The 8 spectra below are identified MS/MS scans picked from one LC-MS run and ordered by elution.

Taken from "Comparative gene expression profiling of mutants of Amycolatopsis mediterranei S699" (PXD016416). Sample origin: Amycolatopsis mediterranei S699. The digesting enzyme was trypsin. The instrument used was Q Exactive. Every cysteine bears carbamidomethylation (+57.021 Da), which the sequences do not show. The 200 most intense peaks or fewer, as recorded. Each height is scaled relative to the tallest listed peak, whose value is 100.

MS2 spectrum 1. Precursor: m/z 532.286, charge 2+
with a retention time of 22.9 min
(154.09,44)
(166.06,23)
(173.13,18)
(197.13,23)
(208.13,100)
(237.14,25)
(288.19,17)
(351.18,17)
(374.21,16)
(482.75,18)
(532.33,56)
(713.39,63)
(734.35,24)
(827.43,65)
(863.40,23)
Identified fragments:
- y6, 713.39
- y7, 827.43
- y8^2, 482.75
- b2, 237.14
- b3, 351.18
Putative peptide: VHNPNEVVR
Confidence in the match: 90%
Competing matches: none found
Modifications: none; Calculated monoisotopic mass: 1062.5570 Da; Explained intensity: 35%; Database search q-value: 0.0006; From protein: CTP synthase (pyrG, A0A9R0P1N3)

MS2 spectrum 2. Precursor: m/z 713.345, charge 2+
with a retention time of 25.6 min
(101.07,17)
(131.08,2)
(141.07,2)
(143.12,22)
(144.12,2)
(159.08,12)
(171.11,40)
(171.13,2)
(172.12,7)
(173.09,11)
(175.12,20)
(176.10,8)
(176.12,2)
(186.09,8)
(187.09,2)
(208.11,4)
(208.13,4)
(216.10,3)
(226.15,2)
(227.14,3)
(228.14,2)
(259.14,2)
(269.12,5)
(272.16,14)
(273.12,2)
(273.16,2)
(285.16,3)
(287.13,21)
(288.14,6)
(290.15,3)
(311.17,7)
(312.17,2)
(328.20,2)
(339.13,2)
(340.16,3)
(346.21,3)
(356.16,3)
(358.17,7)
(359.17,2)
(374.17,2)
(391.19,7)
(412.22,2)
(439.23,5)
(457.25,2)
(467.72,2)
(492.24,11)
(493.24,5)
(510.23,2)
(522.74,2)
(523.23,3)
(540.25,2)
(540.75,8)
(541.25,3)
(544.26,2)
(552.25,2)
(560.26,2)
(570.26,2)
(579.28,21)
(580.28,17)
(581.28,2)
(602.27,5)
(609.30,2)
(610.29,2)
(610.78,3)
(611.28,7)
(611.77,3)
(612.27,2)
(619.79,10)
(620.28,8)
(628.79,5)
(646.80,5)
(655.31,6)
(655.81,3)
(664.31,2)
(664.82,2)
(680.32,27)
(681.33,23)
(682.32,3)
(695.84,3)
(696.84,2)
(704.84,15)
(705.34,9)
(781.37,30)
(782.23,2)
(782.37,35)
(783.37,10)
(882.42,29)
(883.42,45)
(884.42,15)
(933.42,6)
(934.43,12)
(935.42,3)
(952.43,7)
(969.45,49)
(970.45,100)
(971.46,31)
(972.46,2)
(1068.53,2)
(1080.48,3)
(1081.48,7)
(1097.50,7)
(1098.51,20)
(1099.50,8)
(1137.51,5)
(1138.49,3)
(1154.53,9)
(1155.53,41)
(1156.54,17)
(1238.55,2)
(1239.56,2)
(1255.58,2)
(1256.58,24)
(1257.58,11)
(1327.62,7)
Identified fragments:
- y1, 175.12
- y2, 290.15
- y3, 391.19
- y4, 492.24
- y5, 579.28
- y6, 680.32
- y7, 781.37
- y8, 882.42
- y9, 969.45
- y10, 1097.50
- y11, 1154.53
- y12, 1255.58
- b2, 171.11
- b3, 272.16
- b5, 457.25
- b6, 544.26
- y2-NH3, 273.12
- y3-NH3, 374.17
- y9-NH3, 952.43
- y10-NH3, 1080.48
- y10-H2O^2, 540.25
- y10-NH3^2, 540.75
- y11-NH3, 1137.51
- y12-NH3, 1238.55
- y12-NH3^2, 619.79
- y13-NH3^2, 655.31
- b4-H2O, 311.17
- b5-H2O, 439.23
- a2, 143.12
- p-NH3^2, 704.84
- internal TG-CO, 131.08
- internal TG-H2O, 141.07
- internal TG, 159.08
- internal AT, 173.09
- internal GQ, 186.09
- internal QS, 216.10
- internal TGQ-H2O, 269.12
- internal TGQ, 287.13
- internal ATGQ, 358.17
- imm. Q, 101.07
- a2 M+1, 144.12
- b2 M+1, 172.12
- y1 M+1, 176.12
- internal GQ M+1, 187.09
- b3 M+1, 273.16
- internal TGQ M+1, 288.14
- b4-H2O M+1, 312.17
- internal ATGQ M+1, 359.17
- y4 M+1, 493.24
- y10-NH3^2 M+1, 541.25
- y13-NH3^2 M+1, 655.81
- y6 M+1, 681.33
- p-NH3^2 M+1, 705.34
- y12-NH3 M+1, 1239.56
Putative peptide: VATGQSTTTSTTDR
Confidence in the match: 99%
Competing matches: none found
Modifications: none; Calculated monoisotopic mass: 1424.6743 Da; Explained intensity: 50%; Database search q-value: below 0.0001; From protein: Lysyl tRNA synthetase-like protein (RAM_08690, A0A9R0U739)

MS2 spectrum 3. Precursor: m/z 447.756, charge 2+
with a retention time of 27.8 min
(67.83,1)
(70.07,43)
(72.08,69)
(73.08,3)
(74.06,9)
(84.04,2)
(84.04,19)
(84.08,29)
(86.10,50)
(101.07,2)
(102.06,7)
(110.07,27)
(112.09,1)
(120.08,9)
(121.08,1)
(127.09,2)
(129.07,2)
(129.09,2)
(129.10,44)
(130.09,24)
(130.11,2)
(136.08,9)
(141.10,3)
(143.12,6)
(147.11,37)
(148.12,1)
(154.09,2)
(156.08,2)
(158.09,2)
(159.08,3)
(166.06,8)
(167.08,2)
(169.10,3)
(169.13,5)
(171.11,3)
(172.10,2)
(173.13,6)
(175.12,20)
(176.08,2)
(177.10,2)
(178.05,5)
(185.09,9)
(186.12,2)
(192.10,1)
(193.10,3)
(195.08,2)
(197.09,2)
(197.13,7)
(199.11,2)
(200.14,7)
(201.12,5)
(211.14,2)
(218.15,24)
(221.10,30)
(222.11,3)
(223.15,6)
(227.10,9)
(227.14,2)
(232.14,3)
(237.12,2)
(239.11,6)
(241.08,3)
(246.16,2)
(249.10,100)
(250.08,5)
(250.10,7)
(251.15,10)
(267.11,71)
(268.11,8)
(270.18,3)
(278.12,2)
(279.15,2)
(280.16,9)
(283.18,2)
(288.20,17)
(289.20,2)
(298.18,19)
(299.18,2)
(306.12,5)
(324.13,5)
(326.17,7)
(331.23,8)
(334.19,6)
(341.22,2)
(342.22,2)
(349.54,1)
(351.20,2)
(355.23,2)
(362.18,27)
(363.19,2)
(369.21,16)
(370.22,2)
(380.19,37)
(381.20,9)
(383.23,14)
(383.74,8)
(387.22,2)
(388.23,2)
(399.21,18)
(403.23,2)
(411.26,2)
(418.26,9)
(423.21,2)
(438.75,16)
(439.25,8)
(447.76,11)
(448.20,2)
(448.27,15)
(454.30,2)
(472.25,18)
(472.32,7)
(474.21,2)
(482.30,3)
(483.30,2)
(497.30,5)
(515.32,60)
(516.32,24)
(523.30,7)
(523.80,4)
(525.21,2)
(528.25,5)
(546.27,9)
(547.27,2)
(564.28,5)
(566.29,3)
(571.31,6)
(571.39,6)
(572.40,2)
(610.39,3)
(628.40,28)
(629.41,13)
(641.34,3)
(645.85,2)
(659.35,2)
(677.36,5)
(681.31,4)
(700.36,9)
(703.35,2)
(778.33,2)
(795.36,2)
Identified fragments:
- y1, 147.11
- y2, 218.15
- y3, 331.23
- y4, 418.26
- y5, 515.32
- y6, 628.40
- y7^2, 383.23
- b2, 267.11
- b3, 380.19
- b5, 564.28
- b6, 677.36
- y1-H2O, 129.10
- y1-NH3, 130.09
- y2-H2O, 200.14
- y2-NH3, 201.12
- y5-H2O, 497.30
- y6-H2O, 610.39
- b2-H2O, 249.10
- b3-H2O, 362.18
- b5-H2O, 546.27
- b6-H2O, 659.35
- a1, 102.06
- a2, 239.11
- internal PS-H2O, 167.08
- internal PS, 185.09
- internal LP, 211.14
- internal HL-CO, 223.15
- internal HL, 251.15
- internal LPS-H2O, 280.16
- internal LPS, 298.18
- internal PSIA, 369.21
- internal LPSI, 411.26
- imm. P, 70.07
- imm. E-H2O, 84.04
- imm. K-NH3, 84.08
- imm. L/I, 86.10
- imm. H, 110.07
- y1-H2O M+1, 130.11
- y1 M+1, 148.12
- b2-H2O M+1, 250.10
- b2 M+1, 268.11
- internal LPS M+1, 299.18
- b3-H2O M+1, 363.19
- internal PSIA M+1, 370.22
- b3 M+1, 381.20
- y7^2 M+1, 383.74
- y5 M+1, 516.32
- b5-H2O M+1, 547.27
- y6 M+1, 629.41
Putative peptide: EHLPSIAK
Confidence in the match: 99%
Competing matches: none found
Modifications: none; Calculated monoisotopic mass: 893.4971 Da; Explained intensity: 64%; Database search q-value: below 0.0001; From protein: NADH-quinone oxidoreductase subunit C (nuoC, A0A9R0NQZ6)

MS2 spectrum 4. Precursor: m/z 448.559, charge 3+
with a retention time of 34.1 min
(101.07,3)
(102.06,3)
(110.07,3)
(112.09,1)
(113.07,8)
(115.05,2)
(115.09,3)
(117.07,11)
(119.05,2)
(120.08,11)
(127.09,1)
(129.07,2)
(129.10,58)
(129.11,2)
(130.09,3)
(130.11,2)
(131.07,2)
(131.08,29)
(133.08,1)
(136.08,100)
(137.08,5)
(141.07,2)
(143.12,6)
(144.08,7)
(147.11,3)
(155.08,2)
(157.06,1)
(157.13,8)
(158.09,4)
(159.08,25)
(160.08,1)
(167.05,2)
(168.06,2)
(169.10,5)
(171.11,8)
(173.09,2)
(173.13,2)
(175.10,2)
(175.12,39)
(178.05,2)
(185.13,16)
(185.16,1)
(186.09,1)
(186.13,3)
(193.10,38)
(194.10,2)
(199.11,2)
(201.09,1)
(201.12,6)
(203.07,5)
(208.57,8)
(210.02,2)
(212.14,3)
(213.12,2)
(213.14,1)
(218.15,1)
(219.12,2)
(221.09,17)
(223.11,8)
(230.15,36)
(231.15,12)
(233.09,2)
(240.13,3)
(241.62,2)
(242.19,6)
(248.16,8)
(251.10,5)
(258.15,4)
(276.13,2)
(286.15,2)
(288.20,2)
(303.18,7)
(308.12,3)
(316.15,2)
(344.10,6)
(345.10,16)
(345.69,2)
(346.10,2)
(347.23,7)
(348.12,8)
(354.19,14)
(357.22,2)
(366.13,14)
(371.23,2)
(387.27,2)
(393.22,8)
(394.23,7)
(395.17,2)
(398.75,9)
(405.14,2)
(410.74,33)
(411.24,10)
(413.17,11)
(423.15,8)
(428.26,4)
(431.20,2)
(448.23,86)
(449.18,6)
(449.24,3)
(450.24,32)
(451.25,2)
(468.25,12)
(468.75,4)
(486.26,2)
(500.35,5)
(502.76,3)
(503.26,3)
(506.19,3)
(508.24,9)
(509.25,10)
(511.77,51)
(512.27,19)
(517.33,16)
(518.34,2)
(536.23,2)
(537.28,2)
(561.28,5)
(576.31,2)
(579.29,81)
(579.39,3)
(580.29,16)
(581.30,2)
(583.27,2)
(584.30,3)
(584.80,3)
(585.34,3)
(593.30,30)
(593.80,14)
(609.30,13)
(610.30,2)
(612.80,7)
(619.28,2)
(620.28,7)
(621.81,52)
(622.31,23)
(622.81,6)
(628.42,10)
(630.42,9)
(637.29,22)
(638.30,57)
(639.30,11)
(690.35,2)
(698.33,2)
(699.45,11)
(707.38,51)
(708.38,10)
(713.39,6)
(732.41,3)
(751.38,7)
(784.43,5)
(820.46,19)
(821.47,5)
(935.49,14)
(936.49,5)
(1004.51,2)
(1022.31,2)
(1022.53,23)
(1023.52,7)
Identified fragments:
- y1, 175.12
- y2, 303.18
- y3, 450.24
- y4, 579.29
- y5, 707.38
- y5^2, 354.19
- y6, 820.46
- y6^2, 410.74
- y7, 935.49
- y7^2, 468.25
- y8, 1022.53
- y8^2, 511.77
- y9^2, 593.30
- y10^2, 621.81
- b2, 159.08
- y1-NH3, 158.09
- y2-NH3, 286.15
- y4-H2O, 561.28
- y5-NH3, 690.35
- y5-NH3^2, 345.69
- y8-H2O, 1004.51
- y8-H2O^2, 502.76
- y10-H2O^2, 612.80
- b2-H2O, 141.07
- b5-H2O, 506.19
- a2, 131.08
- internal GY-CO, 193.10
- internal SD, 203.07
- internal GY, 221.09
- internal YS-CO, 223.11
- internal KE-CO, 230.15
- internal YS-H2O, 233.09
- internal KE-H2O, 240.13
- internal LK, 242.19
- internal YS, 251.10
- internal KE, 258.15
- internal FQ, 276.13
- internal GYS, 308.12
- internal SDL, 316.15
- internal YSD-H2O, 348.12
- internal YSD, 366.13
- internal LKE, 371.23
- internal GYSD, 423.15
- imm. Q, 101.07
- imm. E, 102.06
- imm. R-NH3, 112.09
- imm. F, 120.08
- imm. R, 129.11
- imm. Y, 136.08
- imm. Y M+1, 137.08
- b2 M+1, 160.08
- internal GY-CO M+1, 194.10
- internal KE-CO M+1, 231.15
- y6^2 M+1, 411.24
- y3 M+1, 451.25
- y7^2 M+1, 468.75
- y8^2 M+1, 512.27
- y4 M+1, 580.29
- y9^2 M+1, 593.80
- y10^2 M+1, 622.31
- y10^2 M+2, 622.81
- y5 M+1, 708.38
- y6 M+1, 821.47
- y7 M+1, 936.49
Putative peptide: TGYSDLKEFQR
Confidence in the match: 99%
Competing matches: none found
Modifications: none; Calculated monoisotopic mass: 1342.6517 Da; Explained intensity: 61%; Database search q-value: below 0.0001; From protein: Inosine 5-monophosphate dehydrogenase (RAM_03950, A0A9R0NRF6)
Probably co-isolated: TPAQIVLR, 2+, precursor 449.28. Ions: b2 199.11, y2 288.20, y3 387.27, y4 500.35, y5 628.42, y6 699.45

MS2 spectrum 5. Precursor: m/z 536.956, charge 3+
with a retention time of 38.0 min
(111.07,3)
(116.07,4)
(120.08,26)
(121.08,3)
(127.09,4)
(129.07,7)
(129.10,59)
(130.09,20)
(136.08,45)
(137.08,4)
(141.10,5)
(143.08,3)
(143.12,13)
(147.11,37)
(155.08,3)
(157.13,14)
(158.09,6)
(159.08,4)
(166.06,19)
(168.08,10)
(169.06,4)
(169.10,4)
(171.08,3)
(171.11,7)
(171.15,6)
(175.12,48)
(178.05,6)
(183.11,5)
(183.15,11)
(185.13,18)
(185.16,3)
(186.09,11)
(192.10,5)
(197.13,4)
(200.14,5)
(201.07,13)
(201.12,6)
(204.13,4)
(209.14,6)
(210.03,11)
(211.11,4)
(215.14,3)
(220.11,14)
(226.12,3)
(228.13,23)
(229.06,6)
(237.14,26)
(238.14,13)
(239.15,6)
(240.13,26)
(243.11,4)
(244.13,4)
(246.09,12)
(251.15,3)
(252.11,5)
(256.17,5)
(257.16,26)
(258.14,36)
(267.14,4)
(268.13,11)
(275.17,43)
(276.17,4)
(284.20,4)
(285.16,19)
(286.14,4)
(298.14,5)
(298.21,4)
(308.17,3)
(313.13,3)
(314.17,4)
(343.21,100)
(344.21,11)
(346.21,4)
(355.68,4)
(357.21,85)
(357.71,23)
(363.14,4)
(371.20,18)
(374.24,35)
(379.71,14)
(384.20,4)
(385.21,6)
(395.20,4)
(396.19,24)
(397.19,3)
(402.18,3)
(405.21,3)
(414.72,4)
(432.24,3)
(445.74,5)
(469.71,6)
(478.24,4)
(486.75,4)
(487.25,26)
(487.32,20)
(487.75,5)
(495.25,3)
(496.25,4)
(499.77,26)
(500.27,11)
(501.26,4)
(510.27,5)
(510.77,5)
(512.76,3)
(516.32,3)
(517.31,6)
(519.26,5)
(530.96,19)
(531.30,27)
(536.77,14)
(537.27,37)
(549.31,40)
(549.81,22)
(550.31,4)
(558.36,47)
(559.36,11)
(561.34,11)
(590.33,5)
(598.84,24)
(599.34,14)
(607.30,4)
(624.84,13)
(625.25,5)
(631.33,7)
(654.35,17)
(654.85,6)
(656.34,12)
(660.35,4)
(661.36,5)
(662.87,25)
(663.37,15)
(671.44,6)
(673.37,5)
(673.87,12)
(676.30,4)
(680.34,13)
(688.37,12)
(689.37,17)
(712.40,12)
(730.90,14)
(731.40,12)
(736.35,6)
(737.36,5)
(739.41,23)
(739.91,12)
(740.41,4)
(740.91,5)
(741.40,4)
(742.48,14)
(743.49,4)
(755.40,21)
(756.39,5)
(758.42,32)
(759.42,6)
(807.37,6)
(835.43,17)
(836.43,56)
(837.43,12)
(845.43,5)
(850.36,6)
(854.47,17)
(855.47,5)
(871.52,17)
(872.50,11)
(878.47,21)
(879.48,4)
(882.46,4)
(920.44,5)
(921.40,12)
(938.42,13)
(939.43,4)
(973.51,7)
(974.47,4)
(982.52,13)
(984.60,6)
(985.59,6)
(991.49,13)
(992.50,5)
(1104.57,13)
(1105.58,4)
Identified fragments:
- y1, 147.11
- y2, 275.17
- y3, 374.24
- y4, 487.32
- y5, 558.36
- y6, 671.44
- y7, 742.48
- y8, 871.52
- y9, 984.60
- y10^2, 561.34
- y13^2, 739.41
- b2, 246.09
- b5, 625.25
- b5^2, 313.13
- b8, 938.42
- b8^2, 469.71
- y1-H2O, 129.10
- y1-NH3, 130.09
- y2-H2O, 257.16
- y2-NH3, 258.14
- y12-H2O^2, 673.37
- y12-NH3^2, 673.87
- y13-NH3^2, 730.90
- b2-NH3, 229.06
- b7-NH3, 850.36
- internal AIA, 256.17
- internal ALV, 284.20
- internal IAL, 298.21
- internal LEA, 314.17
- internal EAIA, 385.21
- y5 M+1, 559.36
- y13-NH3^2 M+1, 731.40
- y13^2 M+1, 739.91
- y13^2 M+2, 740.41
- y13^2 M+3, 740.91
- y7 M+1, 743.49
Putative peptide: MNQNHLEAIALVQK
Confidence in the match: 99%
Competing matches: none found
Modifications: none; Calculated monoisotopic mass: 1607.8454 Da; Explained intensity: 25%; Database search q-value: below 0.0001; From protein: Triosephosphate isomerase (tpiA, A0A9R0U818)

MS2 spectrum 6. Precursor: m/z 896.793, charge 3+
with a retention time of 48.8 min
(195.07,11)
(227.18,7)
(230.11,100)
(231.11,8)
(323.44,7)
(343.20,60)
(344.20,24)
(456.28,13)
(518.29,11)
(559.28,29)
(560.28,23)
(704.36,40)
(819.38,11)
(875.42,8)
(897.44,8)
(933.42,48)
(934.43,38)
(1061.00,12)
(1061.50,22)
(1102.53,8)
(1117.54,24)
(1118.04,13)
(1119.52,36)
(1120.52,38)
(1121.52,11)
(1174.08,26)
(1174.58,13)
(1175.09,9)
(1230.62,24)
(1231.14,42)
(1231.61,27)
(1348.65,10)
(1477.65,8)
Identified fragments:
- y4, 518.29
- y6, 704.36
- y7, 819.38
- y8, 933.42
- y10, 1119.52
- b2, 230.11
- b3, 343.20
- b4, 456.28
- internal LL, 227.18
- b2 M+1, 231.11
- b3 M+1, 344.20
- y8 M+1, 934.43
- y10 M+1, 1120.52
- y10 M+2, 1121.52
Putative peptide: TQLLLDTIADKEEVSVNDGELTER
Confidence in the match: 90%
Competing matches: none found
Modifications: none; Calculated monoisotopic mass: 2687.3501 Da; Explained intensity: 58%; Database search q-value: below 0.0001; From protein: Trigger factor (tig, A0A9R0UC52)

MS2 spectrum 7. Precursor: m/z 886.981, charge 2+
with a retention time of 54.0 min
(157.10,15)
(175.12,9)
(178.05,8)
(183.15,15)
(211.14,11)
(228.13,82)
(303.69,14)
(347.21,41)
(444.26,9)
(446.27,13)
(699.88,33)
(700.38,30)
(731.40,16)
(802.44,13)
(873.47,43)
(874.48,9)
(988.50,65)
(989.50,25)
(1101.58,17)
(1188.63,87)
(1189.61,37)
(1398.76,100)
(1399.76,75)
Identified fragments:
- y1, 175.12
- y4, 446.27
- y7, 731.40
- y8, 802.44
- y9, 873.47
- y10, 988.50
- y11, 1101.58
- y12, 1188.63
- y14, 1398.76
- y14^2, 699.88
- b2, 157.10
- b3, 228.13
- internal PI-CO, 183.15
- internal PI, 211.14
- y14^2 M+1, 700.38
- y10 M+1, 989.50
- y14 M+1, 1399.76
Putative peptide: VGAFPISIDAAGLDSLAR
Confidence in the match: 99%
Competing matches: none found
Modifications: none; Calculated monoisotopic mass: 1771.9468 Da; Explained intensity: 85%; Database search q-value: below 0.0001; From protein: Trehalose-6-phosphate synthase (RAM_44490, A0A9R0P710)

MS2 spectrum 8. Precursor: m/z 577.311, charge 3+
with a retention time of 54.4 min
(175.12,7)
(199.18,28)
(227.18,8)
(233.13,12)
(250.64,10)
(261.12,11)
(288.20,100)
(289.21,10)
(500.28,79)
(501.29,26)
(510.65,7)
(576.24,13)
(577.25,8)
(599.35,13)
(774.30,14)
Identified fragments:
- y1, 175.12
- y2, 288.20
- y4, 500.28
- y4^2, 250.64
- y5, 599.35
- b2, 227.18
- a2, 199.18
- internal PY-CO, 233.13
- internal PY, 261.12
- internal PYWE, 576.24
- y2 M+1, 289.21
- y4 M+1, 501.29
- internal PYWE M+1, 577.25
Putative peptide: LLPYWESEIVPDLR
Confidence in the match: 90%
Competing matches: none found
Modifications: none; Calculated monoisotopic mass: 1728.9087 Da; Explained intensity: 94%; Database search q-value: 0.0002; From protein: 2,3-bisphosphoglycerate-dependent phosphoglycerate mutase (gpmA, A0A9R0NQX3)